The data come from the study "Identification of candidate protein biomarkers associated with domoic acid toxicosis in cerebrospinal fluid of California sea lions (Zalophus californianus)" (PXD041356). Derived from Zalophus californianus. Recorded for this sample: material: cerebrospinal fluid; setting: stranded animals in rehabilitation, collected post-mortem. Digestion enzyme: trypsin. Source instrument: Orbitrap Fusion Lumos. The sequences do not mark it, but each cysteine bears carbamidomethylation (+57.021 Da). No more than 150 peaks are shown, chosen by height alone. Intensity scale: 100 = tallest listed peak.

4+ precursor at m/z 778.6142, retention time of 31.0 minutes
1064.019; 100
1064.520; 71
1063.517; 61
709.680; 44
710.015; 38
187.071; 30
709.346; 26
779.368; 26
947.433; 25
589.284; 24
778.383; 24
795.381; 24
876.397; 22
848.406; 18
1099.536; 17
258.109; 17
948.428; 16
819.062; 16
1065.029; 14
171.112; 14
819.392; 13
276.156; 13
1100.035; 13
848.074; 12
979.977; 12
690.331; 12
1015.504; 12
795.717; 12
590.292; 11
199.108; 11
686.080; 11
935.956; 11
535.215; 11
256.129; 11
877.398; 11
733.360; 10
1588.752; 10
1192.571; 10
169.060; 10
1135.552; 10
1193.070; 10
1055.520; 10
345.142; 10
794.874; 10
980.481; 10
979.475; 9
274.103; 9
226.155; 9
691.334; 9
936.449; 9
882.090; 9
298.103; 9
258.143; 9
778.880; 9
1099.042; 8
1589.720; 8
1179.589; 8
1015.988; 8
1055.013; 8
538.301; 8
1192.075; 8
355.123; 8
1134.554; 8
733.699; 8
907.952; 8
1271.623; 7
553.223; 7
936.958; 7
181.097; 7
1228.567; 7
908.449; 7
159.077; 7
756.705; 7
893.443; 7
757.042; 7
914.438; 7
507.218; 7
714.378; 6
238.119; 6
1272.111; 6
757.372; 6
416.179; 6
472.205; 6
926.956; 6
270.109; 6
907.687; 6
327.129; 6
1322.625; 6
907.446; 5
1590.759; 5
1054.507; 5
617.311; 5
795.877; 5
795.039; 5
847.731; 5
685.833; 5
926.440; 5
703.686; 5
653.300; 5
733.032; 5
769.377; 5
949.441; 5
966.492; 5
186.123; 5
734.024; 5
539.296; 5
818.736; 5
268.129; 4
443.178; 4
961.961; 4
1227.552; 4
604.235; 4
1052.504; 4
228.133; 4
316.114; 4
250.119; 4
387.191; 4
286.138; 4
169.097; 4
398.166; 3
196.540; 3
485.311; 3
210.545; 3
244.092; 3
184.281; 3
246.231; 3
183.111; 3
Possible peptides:
1. EGEGPTSADAAPASGPKPEETGKAGETPSEEK | 99%
Formula: C128H203N35O55; Theoretical neutral mass: 3110.4164 Da; Intensity explained: 67%; Bonds covered: 18 of 31; Observed mass: 3110.428 Da
Interpreted peaks: a2+ 159.08, b2-H2O+ 169.06, b2+ 187.07, internal GPT-H2O 238.12, internal GEG 244.09, internal GPT 256.13, internal ADA 258.11, y2-H2O+ 258.14, internal SAD 274.10, y2+ 276.16, y5-H2O++ 286.14, b3-H2O+ 298.10, b3+ 316.11, internal SADA 345.14, b4-H2O+ 355.12, y3-H2O+ 387.19, internal PSEE 443.18, internal PTSAD 472.21, internal PASGPK 538.30, b6-H2O+ 553.22, y5+ 589.28, y5+ iso1 590.29, y12++ 617.31, y6+ 690.33, y6+ iso1 691.33, y21+++ 709.35, y21+++ iso1 709.68, y21+++ iso2 710.02, y22+++ 733.03, y22+++ iso1 733.36, y22+++ iso2 733.70, y23+++ 756.71, y23+++ iso1 757.04, y23+++ iso2 757.37, y15++ 794.87, y24+++ 795.04, y25+++ 818.74, y26+++ 847.73, y8+ 876.40, y8+ iso1 877.40, y17++ 907.45, y17++ iso1 907.95, y17++ iso2 908.45, y18-H2O++ 926.96, y18++ 935.96, y18++ iso1 936.45, y18++ iso2 936.96, y9+ 947.43, y9+ iso1 948.43, y19++ 979.48, y19++ iso1 979.98, y19++ iso2 980.48, y21-H2O++ 1054.51, y21-NH3++ 1055.01, y21-NH3++ iso1 1055.52, y21++ 1063.52, y21++ iso1 1064.02, y21++ iso2 1064.52, y21++ iso3 1065.03, y22++ 1099.04, y22++ iso1 1099.54, y22++ iso2 1100.04, y23++ 1134.55, y24++ 1192.08, y24++ iso1 1192.57, y24++ iso2 1193.07, y15+ 1588.75